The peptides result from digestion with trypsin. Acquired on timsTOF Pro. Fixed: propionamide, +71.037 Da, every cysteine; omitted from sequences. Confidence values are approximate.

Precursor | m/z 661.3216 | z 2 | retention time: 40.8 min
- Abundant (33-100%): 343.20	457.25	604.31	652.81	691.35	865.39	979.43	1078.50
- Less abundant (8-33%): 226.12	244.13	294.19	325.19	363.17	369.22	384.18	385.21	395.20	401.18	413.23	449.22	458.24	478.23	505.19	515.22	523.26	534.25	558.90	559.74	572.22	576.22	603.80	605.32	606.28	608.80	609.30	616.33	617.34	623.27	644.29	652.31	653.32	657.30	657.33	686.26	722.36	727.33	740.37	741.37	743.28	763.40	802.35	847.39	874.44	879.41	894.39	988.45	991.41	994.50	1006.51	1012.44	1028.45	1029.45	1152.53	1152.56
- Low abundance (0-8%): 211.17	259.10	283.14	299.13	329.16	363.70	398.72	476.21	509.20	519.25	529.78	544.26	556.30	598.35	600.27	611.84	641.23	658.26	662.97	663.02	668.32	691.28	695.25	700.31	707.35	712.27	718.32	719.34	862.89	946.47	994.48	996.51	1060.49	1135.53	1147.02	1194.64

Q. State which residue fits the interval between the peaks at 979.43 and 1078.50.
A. Taking the difference yields 99.07, in agreement with valine (V), residue mass 99.07.

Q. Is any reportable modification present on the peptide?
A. Negative.

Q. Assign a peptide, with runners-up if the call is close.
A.
#1 DKVNCSFYFK (0.99)

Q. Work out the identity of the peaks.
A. 979.43 [y7]; 1078.50 [y8]; 865.39 [b7]; 652.81 [precursor-NH3++]; 343.20 [b3]; 457.25 [b4]; 691.35 [y5]; 604.31 [y4]; 226.12 [b2-H2O]; 325.19 [b3-H2O]; 244.13 [b2]; 603.80 [y9++]; 847.39 [b7-H2O]; 1028.45 [b8]; 652.31 [precursor-H2O++]; 572.22 [internal CSFY]; 700.31 [b6-H2O]; 718.32 [b6]; 1060.49 [y8-H2O]

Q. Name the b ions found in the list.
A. b2, b3, b4, b6, b7 and b8.

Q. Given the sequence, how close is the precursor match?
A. The m/z calculates to 661.3159, so the error is +8.6 ppm.